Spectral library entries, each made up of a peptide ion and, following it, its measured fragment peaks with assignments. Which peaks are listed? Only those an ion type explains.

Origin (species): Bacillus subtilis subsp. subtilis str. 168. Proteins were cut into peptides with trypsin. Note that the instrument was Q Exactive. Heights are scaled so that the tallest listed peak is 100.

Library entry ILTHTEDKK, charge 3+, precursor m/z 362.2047
[101.108, 3] <Imm-K>
[110.072, 52] <Imm-H>
[129.103, 100] <y1-H2O>
[130.087, 40] <y1-NH3>
[147.113, 51] <y1>
[187.144, 17] <internal-LT-CO>
[199.181, 38] <a2>
[211.119, 6] <internal-TH-CO>
[215.139, 7] <internal-LT>
[221.103, 5] <internal-TH-H2O>
[227.176, 6] <b2>
[239.114, 65] <internal-TH>
[244.129, 12] <internal-DK>
[257.197, 11] <y2-H2O>
[275.208, 81] <y2>
[334.187, 8] <internal-LTH-H2O>
[340.161, 7] <internal-THT>
[346.124, 5] <internal-TED>
[350.146, 2] <internal-HTE-H2O>
[352.197, 11] <internal-LTH>
[368.156, 3] <internal-HTE>
[390.238, 8] <y3>
[474.218, 4] <internal-TEDK>
[483.184, 26] <internal-HTED>
[519.276, 4] <y4>
[620.326, 38] <y5>
[739.374, 25] <y6-H2O>
[757.386, 57] <y6>
[840.424, 11] <y7-H2O>
[858.432, 35] <y7>
[953.507, 9] <y8-H2O>
[971.518, 16] <y8>
Confidence: 99%

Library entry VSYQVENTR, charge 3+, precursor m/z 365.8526
[101.072, 6] <Imm-Q>
[102.056, 31] <Imm-E>
[136.076, 100] <Imm-Y>
[175.120, 44] <y1>
[187.108, 15] <b2>
[259.140, 5] <y2-NH3>
[276.166, 16] <y2>
[332.162, 15] <b3-H2O>
[373.183, 14] <y3-NH3>
[390.210, 73] <y3>
[478.232, 13] <b4>
[501.243, 23] <y4-H2O>
[519.252, 41] <y4>
Confidence: 99%

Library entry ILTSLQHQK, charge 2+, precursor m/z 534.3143
[110.071, 4] <Imm-H>
[129.102, 12] <y1-H2O>
[130.087, 11] <y1-NH3>
[147.113, 15] <y1>
[199.181, 100] <a2>
[227.175, 28] <b2>
[258.146, 4] <y2-NH3>
[266.124, 9] <internal-QH>
[412.229, 15] <y3>
[430.233, 4] <internal-TSLQ>
[653.371, 10] <y5>
[740.409, 12] <y6>
[824.418, 4] <y7-NH3>
[841.454, 59] <y7>
[954.524, 10] <y8>
Confidence: 99%

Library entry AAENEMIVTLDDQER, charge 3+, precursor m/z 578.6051
[101.072, 20] <Imm-Q>
[102.055, 28] <Imm-E>
[104.053, 29] <Imm-M>
[115.087, 33] <a2>
[143.082, 24] <b2>
[375.132, 21] <internal-NEM>
[432.219, 51] <y3>
[515.208, 13] <b5>
[547.247, 34] <y4>
[662.272, 100] <y5>
[775.358, 20] <y6>
[876.402, 79] <y7>
[975.481, 26] <y8>
Confidence: 99%